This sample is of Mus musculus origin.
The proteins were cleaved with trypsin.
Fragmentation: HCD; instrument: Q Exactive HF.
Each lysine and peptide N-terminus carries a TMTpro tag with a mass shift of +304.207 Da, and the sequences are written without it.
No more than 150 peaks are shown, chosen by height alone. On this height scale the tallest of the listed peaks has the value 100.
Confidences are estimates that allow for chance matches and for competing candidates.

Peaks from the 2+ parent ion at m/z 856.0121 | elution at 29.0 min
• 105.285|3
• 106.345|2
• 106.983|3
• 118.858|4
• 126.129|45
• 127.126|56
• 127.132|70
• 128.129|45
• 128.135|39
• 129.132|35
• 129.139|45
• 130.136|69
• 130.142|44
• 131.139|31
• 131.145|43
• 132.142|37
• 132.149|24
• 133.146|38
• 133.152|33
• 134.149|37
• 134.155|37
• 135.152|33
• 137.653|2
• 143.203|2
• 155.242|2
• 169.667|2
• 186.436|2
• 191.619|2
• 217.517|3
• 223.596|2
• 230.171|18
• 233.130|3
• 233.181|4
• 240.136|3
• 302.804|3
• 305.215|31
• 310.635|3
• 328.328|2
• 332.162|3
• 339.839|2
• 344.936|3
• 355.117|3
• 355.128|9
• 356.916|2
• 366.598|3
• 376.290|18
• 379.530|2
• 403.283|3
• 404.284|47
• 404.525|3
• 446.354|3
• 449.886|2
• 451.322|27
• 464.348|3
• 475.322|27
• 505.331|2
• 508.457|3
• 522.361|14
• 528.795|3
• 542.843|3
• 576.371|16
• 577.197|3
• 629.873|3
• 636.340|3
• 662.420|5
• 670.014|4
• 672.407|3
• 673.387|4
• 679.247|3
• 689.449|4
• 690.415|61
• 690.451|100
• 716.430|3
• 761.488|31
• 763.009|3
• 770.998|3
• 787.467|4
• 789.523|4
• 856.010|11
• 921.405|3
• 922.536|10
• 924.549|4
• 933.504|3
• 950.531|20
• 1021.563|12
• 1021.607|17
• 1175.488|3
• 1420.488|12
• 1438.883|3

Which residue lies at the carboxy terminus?
Lysine (K)

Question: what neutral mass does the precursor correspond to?
First m/z − 1.00728, then × 2: 1710.010 Da.

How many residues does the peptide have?
A total of 11 residues.

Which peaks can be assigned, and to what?
451.322 -> y1, 522.361 -> y2, 690.451 -> y4, 761.488 -> y5, 924.549 -> y6, 1021.607 -> y7, 404.284 -> b1, 475.322 -> b2, 576.371 -> b3, 690.415 -> b4, 787.467 -> b5, 950.531 -> b6, 1021.563 -> b7, 505.331 -> y2-NH3, 672.407 -> b4-H2O, 673.387 -> b4-NH3, 933.504 -> b6-NH3, 376.290 -> a1, 662.420 -> a4, 922.536 -> a6, 856.010 -> prec++, 240.136 -> internal APA, 332.162 -> internal PYA, 305.215 -> intact tag, 126.129 -> reporter, 127.126 -> reporter, 127.132 -> reporter, 128.129 -> reporter, 128.135 -> reporter, 129.132 -> reporter, 129.139 -> reporter, 130.136 -> reporter, 130.142 -> reporter, 131.139 -> reporter, 131.145 -> reporter, 132.142 -> reporter, 132.149 -> reporter, 133.146 -> reporter, 133.152 -> reporter, 134.149 -> reporter, 134.155 -> reporter, 135.152 -> reporter

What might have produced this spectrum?
VATNPYAPAAK
Reliability: very high

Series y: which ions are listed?
y1, y2, y4, y5, y6 and y7.

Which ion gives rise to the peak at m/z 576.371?
The peak at m/z 576.371 comes from b3, that is, the first 3 residues (VAT), charge 1+.